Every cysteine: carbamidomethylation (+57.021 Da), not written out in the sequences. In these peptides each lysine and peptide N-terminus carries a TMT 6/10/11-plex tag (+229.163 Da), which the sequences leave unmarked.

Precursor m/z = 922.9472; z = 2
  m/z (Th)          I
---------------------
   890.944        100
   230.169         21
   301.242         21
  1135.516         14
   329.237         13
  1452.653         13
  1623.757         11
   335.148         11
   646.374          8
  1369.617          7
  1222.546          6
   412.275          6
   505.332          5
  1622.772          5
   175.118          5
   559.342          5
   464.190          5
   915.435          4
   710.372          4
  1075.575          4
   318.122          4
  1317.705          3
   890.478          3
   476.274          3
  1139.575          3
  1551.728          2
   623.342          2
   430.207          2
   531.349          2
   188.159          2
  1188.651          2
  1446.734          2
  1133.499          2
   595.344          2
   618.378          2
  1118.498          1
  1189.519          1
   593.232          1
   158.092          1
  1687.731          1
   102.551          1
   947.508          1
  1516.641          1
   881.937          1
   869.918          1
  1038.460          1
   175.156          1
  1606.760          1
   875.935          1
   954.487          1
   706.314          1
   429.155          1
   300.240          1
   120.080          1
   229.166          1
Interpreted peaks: 175.118 y1, 335.148 y2, 464.190 y3, 593.232 y4, 706.314 y5, 1038.460 y8, 1135.516 y9, 1222.546 y10, 1369.617 y11, 1516.641 y12, 329.237 b1, 476.274 b2, 623.342 b3, 710.372 b4, 954.487 b6, 1139.575 b8, 158.092 y1-NH3, 318.122 y2-NH3, 1118.498 y9-NH3, 1452.653 y12-CH4SO, 412.275 b2-CH4SO, 559.342 b3-CH4SO, 646.374 b4-CH4SO, 947.508 b7-CH4SO, 1075.575 b8-CH4SO, 1188.651 b9-CH4SO, 1317.705 b10-CH4SO, 1446.734 b11-CH4SO, 1606.760 b12-CH4SO, 301.242 a1, 595.344 a3, 890.944 prec-CH4SO++, 430.207 internal PFGQ, 120.080 imm(F), 230.169 whole tag
Match: VM[Oxidation]FSPFGQIEECR
How sure: confident
Modified residues: oxidation on M2; Calculated monoisotopic mass: 1843.8800 Da; Measured neutral mass: 1843.880 Da; Stretches of unproven order: G7-Q8

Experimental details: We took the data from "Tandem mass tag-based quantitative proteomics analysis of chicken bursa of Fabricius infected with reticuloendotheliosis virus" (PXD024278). Derived from Gallus gallus. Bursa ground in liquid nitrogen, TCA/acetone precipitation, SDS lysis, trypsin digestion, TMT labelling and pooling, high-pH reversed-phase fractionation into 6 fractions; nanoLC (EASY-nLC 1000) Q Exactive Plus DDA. Experimental condition: strain: specific-pathogen-free chicken; material: bursa of Fabricius; fraction: 5. Digestion was done with trypsin. Acquisition details: instrument Q Exactive Plus, fragmentation HCD.